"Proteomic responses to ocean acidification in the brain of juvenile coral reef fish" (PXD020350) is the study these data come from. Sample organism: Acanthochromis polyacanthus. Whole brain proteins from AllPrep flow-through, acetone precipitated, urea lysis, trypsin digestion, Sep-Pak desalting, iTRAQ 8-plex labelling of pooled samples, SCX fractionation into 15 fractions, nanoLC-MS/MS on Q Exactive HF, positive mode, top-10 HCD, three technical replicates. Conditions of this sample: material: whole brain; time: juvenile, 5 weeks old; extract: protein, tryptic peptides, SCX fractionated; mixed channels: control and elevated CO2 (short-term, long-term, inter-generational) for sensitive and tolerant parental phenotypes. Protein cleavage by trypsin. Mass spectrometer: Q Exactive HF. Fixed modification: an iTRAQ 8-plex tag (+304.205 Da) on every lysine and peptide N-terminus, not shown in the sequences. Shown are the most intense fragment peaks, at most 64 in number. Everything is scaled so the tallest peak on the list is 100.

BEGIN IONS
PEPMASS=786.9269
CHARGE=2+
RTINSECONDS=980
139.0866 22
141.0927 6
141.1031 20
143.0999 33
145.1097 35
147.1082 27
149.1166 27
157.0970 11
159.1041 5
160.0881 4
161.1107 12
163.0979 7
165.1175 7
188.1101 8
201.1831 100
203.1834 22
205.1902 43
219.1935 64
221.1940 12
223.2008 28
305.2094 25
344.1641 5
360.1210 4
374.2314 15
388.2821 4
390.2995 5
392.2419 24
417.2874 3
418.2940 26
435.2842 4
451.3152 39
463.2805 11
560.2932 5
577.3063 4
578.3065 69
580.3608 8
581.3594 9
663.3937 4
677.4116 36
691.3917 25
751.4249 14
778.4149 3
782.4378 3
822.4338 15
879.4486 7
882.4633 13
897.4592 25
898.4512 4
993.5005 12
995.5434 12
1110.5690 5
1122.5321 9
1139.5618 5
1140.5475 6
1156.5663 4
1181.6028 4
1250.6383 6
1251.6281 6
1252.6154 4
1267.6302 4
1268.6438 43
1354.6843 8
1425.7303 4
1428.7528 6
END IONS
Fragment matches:
451.3152,y1 +K
580.3608,y2 +E
751.4249,y4 +GN
882.4633,y5 +M
995.5434,y6 +I
1110.5690,y7 +D
1181.6028,y8 +A
392.2419,b1 +S
463.2805,b2 +A
578.3065,b3 +D
691.3917,b4 +I
822.4338,b5 +M
879.4486,b6 +G
993.5005,b7 +N
1122.5321,b8 +E
560.2932,b3-18
435.2842,a2
663.3937,a4
778.4149,prec-17^2
305.2094,cleaved tag
Assignment: SADIMGNEK, 0.99
Elemental formula: C52[13C]14H113N17[15N]2O22S; Calculated mass: 1571.8439 Da; Cleavages seen: 8 of 8; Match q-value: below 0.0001; Measured neutral mass: 1571.839 Da; Order not shown by the fragments: none